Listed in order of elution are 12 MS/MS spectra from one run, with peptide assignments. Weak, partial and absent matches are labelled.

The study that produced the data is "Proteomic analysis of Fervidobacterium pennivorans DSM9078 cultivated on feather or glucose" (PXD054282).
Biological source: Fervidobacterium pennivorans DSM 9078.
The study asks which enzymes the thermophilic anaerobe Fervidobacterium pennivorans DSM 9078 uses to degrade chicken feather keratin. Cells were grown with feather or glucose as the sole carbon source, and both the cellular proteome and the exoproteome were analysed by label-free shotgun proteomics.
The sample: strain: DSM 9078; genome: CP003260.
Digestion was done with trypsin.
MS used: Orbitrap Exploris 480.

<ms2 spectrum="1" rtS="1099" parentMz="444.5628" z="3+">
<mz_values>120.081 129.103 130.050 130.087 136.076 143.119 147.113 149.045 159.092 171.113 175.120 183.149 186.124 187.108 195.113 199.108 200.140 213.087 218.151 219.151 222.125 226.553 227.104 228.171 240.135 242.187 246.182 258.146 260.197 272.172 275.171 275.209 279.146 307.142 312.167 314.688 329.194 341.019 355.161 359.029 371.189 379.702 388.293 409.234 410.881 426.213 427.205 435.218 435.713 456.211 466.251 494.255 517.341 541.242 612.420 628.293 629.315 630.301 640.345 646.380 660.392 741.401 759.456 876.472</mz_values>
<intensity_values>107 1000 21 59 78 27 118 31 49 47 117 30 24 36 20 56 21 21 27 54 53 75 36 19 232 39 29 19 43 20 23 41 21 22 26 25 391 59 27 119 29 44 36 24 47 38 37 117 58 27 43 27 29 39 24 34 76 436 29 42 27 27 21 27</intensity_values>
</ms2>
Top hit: TPEQTEEELKK
Chance of being right: 90%
Fragment ions:
y1-18: 129.103
y1-17: 130.087
y1: 147.113
a2: 171.113
b2: 199.108
y2: 275.209
y5-18(2+): 314.688
y6-17(2+): 379.702
y3: 388.293
y10(3+): 410.881
b4: 456.211
y8-17(2+): 494.255
y4: 517.341
y5: 646.380
y7: 876.472

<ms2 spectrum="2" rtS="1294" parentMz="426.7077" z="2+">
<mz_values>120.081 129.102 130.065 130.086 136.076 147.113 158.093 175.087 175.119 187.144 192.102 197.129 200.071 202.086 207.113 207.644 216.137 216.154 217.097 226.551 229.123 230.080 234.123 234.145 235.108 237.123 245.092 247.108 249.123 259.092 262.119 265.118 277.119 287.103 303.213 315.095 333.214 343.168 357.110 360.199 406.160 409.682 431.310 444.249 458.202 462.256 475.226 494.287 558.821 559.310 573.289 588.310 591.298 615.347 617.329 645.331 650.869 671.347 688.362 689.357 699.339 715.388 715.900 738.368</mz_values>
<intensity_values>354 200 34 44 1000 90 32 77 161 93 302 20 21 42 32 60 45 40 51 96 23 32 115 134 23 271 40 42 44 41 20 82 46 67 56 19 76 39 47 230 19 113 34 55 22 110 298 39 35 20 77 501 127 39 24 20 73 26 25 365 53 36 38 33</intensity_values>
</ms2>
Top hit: NFEEVSK
Chance of being right: 99%
Fragment ions:
immonium F: 120.081
y1-18: 129.102
y1-17: 130.086
y1: 147.113
y2-18: 216.137
a2: 234.123
y2: 234.145
b2-17: 245.092
b2: 262.119
y3: 333.214
internal FEE: 406.160
y4-18: 444.249
y4: 462.256
y5-18: 573.289
y5: 591.298
y6: 738.368

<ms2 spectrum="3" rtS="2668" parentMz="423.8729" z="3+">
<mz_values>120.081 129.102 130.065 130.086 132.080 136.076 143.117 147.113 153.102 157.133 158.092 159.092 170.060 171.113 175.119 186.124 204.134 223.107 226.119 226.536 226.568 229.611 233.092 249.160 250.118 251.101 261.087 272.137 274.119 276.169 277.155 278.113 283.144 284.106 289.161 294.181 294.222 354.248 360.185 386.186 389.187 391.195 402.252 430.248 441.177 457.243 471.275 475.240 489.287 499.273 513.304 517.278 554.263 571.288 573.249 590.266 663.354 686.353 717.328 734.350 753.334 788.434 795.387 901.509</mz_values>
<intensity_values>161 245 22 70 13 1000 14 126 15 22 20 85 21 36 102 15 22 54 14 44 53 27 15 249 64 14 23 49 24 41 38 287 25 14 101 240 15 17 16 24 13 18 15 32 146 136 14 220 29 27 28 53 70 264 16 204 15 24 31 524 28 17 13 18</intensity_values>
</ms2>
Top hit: KMGISYDWNR
Chance of being right: 99%
Fragment ions:
immonium Y: 136.076
y1-17: 158.092
immonium W: 159.092
y1: 175.119
y3-17(2+): 229.611
y2-17: 272.137
y2: 289.161
b7-18(2+): 389.187
a4: 402.252
b4: 430.248
y3: 475.240
a5: 489.287
b5-18: 499.273
b5: 517.278
y4: 590.266
y5: 753.334

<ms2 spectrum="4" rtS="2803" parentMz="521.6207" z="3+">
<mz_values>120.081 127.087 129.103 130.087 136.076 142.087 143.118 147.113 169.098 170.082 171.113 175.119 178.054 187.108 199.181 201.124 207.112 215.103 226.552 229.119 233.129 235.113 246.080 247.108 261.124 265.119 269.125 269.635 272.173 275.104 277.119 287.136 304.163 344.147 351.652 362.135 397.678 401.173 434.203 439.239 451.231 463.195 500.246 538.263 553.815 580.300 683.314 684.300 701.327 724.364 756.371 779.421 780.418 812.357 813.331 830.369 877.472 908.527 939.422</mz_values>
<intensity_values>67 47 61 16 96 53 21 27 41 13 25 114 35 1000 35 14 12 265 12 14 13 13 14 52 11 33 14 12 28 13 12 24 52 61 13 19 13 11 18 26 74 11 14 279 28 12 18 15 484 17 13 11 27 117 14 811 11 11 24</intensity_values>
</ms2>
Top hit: LLDDPTTAKGYLQK
Chance of being right: 90%
Fragment ions:
y1-18: 129.103
y1-17: 130.087
immonium Y: 136.076
y1: 147.113
a2: 199.181
y10(2+): 553.815
b7: 756.371
y8: 908.527

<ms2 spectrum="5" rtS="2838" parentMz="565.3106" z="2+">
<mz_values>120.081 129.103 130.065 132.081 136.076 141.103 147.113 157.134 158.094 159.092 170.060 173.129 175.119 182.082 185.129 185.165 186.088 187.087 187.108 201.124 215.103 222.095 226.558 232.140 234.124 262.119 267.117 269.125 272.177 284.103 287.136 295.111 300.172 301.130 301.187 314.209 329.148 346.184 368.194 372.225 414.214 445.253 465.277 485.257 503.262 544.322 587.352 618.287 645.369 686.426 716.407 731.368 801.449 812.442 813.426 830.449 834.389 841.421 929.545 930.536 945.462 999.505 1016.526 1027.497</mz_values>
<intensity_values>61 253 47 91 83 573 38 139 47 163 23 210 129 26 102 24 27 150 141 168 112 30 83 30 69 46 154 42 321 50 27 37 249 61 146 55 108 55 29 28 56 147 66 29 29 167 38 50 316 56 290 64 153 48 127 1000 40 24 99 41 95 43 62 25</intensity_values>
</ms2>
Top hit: LWNATVVNGR
Chance of being right: 99%
Fragment ions:
y1-17: 158.094
immonium W: 159.092
internal TV-28: 173.129
y1: 175.119
internal NA: 186.088
internal TV: 201.124
y2: 232.140
internal NAT-18: 269.125
a2: 272.177
internal NAT: 287.136
b2: 300.172
internal WN: 301.130
y3: 346.184
b3: 414.214
y4: 445.253
b4: 485.257
y5: 544.322
y6: 645.369
y7: 716.407
y8-18: 812.442
y8-17: 813.426
y8: 830.449
y9-17: 999.505
y9: 1016.526
Probable second peptide in the scan: AIDVIDEAGAR [z=2] - b2 185.129, y5 503.262, y6 618.287, y7 731.368, y9 945.462

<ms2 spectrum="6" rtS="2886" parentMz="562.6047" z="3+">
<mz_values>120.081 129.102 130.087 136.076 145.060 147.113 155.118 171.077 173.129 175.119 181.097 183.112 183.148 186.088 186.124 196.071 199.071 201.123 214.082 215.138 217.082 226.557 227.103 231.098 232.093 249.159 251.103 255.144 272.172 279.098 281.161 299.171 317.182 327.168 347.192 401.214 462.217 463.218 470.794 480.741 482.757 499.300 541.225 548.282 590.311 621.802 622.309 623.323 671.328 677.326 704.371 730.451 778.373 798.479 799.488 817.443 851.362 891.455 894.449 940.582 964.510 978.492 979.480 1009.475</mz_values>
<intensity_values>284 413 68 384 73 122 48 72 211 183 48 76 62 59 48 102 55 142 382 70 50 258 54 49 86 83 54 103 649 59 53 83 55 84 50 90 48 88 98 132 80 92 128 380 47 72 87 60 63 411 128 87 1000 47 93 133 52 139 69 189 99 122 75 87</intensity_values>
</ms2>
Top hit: QSEVDYFINKDAEK
Chance of being right: 99%
Fragment ions:
immonium F: 120.081
y1-18: 129.102
y1-17: 130.087
immonium Y: 136.076
y1: 147.113
b2-17: 199.071
y3: 347.192
y4: 462.217
y8(2+): 482.757
b5-18: 541.225
y5: 590.311
y10(2+): 621.802
y10(2+) 13C: 622.309
y11(2+): 671.328
y7: 817.443
b7-18: 851.362
y8: 964.510
Probable second peptide in the scan: GSSLTEFEPR [z=2] - b2 145.060, y1 175.119, b3 232.093, y2 272.172, y3 401.214, y4 548.282, y5 677.326, y6 778.373, y7 891.455, y8 978.492

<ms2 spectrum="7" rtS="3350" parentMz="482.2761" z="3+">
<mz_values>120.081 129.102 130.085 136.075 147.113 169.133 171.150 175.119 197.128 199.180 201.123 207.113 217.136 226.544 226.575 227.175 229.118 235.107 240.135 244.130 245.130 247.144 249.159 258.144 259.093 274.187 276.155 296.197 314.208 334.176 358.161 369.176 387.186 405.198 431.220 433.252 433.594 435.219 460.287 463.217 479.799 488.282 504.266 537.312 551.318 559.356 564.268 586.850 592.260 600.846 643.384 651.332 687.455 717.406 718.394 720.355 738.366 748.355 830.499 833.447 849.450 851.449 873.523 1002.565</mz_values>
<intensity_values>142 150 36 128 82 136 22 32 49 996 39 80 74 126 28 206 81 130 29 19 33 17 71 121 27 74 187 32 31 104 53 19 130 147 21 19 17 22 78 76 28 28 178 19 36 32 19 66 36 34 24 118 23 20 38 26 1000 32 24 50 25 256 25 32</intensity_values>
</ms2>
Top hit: FPVVEADKVTLAR
Chance of being right: 90%
Fragment ions:
immonium F: 120.081
y1: 175.119
a2: 217.136
b2: 245.130
y12(3+): 433.252
b8-17(2+): 435.219
y4: 460.287
y10(2+): 551.318
y5: 559.356
y11(2+): 600.846
y6: 687.455
y8: 873.523
y9: 1002.565
Probable second peptide in the scan: LLSFVEEK [z=2] - y1 147.113, b2 227.175, y2 276.155, b3 314.208, y3 405.198, y4 504.266, y5 651.332, y6 738.366, y7 851.449

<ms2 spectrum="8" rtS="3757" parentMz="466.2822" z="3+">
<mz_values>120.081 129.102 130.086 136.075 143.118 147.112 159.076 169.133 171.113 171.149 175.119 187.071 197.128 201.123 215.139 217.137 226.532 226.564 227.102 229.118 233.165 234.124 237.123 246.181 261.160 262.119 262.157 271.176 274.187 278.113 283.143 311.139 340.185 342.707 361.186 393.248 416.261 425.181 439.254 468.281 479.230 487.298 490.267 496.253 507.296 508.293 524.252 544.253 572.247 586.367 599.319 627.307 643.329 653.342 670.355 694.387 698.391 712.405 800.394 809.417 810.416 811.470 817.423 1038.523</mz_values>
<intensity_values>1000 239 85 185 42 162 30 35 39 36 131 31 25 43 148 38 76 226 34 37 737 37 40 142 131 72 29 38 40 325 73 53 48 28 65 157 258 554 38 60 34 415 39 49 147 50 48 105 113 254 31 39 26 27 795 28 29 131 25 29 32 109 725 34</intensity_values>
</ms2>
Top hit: LMKPELVVAGALR
Chance of being right: 99%
Fragment ions:
y1: 175.119
a2: 217.137
y2-17: 271.176
y4: 416.261
y5: 487.298
y6: 586.367
b5: 599.319
b6-18: 694.387
b6: 712.405
b7: 811.470

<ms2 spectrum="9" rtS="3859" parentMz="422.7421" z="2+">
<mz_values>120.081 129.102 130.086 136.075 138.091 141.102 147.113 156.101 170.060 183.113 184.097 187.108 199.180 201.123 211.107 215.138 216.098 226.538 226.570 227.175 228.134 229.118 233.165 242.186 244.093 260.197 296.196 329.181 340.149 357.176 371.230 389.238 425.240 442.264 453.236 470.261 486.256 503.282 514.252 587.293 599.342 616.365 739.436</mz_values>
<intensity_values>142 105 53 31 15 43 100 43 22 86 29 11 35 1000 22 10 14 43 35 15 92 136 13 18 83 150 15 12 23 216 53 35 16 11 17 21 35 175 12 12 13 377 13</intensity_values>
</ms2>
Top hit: DLINELK
Chance of being right: 75%
Other possibilities: DLLNELK (prob. 25%)
Fragment ions (first sequence):
y1-18: 129.102
y1-17: 130.086
y1: 147.113
internal LI-28: 199.180
a2: 201.123
b2-18: 211.107
internal NE-28: 216.098
internal LI: 227.175
internal IN: 228.134
b2: 229.118
y2-18: 242.186
internal NE: 244.093
y2: 260.197
internal INE: 357.176
y3-18: 371.230
y3: 389.238
internal LINE: 470.261
y4-17: 486.256
y4: 503.282
y5-17: 599.342
y5: 616.365

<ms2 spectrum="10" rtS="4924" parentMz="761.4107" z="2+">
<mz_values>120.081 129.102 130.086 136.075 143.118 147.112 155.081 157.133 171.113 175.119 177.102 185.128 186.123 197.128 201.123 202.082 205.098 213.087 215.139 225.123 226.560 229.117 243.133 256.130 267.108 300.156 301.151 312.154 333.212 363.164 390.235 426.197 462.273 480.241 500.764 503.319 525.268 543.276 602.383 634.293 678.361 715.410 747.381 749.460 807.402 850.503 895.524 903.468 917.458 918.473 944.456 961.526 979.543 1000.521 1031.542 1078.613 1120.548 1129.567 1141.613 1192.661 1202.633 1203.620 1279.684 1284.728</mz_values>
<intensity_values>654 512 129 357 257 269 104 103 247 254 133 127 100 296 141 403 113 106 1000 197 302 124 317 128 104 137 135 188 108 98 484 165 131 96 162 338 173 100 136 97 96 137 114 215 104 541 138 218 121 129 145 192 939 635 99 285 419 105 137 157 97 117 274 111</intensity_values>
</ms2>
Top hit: ELSNVETFVIGSVK
Chance of being right: 99%
Fragment ions:
immonium F: 120.081
y1-18: 129.102
y1-17: 130.086
y1: 147.112
internal LS: 201.123
internal SN: 202.082
a2: 215.139
b2-18: 225.123
internal VE: 229.117
b2: 243.133
internal SNV: 301.151
b3-18: 312.154
y3: 333.212
y4: 390.235
b4-18: 426.197
y5: 503.319
b5-18: 525.268
b5: 543.276
y6: 602.383
y7: 749.460
y8: 850.503
y9-18: 961.526
y9: 979.543
y10: 1078.613
y11: 1192.661
y12: 1279.684
Probable second peptide in the scan: AVETPFELVEC(+57.02)AR [z=2] - b2 171.113, y1 175.119, b3 300.156, y5 634.293, y6 747.381, y9 1120.548

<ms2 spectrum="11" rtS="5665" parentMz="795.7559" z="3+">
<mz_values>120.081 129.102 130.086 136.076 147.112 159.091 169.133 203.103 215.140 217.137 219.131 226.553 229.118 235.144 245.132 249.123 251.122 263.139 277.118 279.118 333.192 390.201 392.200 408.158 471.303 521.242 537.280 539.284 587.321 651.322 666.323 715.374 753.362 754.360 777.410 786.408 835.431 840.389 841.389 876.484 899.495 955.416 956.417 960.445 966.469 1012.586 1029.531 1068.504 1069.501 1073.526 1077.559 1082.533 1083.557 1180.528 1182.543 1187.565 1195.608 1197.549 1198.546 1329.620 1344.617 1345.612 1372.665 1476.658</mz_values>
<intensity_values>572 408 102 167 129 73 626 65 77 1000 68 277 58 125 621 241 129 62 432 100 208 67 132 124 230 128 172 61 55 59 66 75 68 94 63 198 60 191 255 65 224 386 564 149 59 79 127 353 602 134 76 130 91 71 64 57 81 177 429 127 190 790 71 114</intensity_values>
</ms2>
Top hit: KLYGESVVNSLIEEFKVDTSK
Chance of being right: 90%
Fragment ions:
immonium F: 120.081
y1-18: 129.102
y1-17: 130.086
immonium Y: 136.076
y1: 147.112
b10(2+): 539.284
b11-17(2+): 587.321
b7: 777.410
b8: 876.484
b10: 1077.559
y9: 1082.533
y10: 1195.608
Probable second peptide in the scan: IMFEIDSSEGFWK [z=2] - b2 245.132, y2 333.192, b3 392.200, b4 521.242, y4 537.280, y5 666.323, y7 840.389, y8 955.416, y9 1068.504

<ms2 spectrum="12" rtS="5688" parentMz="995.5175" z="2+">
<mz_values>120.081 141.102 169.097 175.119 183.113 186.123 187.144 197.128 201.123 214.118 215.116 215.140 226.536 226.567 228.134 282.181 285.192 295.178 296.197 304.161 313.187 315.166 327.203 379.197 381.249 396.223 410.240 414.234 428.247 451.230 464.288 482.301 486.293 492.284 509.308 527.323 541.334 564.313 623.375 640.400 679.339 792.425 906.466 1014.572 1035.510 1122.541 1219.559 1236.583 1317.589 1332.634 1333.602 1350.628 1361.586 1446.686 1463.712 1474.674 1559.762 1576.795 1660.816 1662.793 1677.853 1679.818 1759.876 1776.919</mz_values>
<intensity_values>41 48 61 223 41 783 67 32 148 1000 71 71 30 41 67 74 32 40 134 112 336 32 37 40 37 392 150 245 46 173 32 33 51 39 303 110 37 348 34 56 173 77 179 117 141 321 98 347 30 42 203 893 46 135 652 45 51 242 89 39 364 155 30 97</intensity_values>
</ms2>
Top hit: NVVTLLNNSENLDLFER
Chance of being right: 99%
Fragment ions:
immonium F: 120.081
y1: 175.119
internal VT-18: 183.113
a2: 186.123
internal TL-28: 187.144
internal TL-18: 197.128
internal VT: 201.123
b2: 214.118
internal TL: 215.140
internal LN: 228.134
a3: 285.192
b3-18: 295.178
y2: 304.161
b3: 313.187
b4-18: 396.223
b4: 414.234
y3: 451.230
b5-18: 509.308
b5: 527.323
y4: 564.313
b6-17: 623.375
b6: 640.400
y5: 679.339
y6: 792.425
y7: 906.466
y8: 1035.510
y9: 1122.541
y10-17: 1219.559
y10: 1236.583
y11-17: 1333.602
y11: 1350.628
y12-17: 1446.686
y12: 1463.712
y13-17: 1559.762
y13: 1576.795
y14-17: 1660.816
y14: 1677.853
y15-17: 1759.876
y15: 1776.919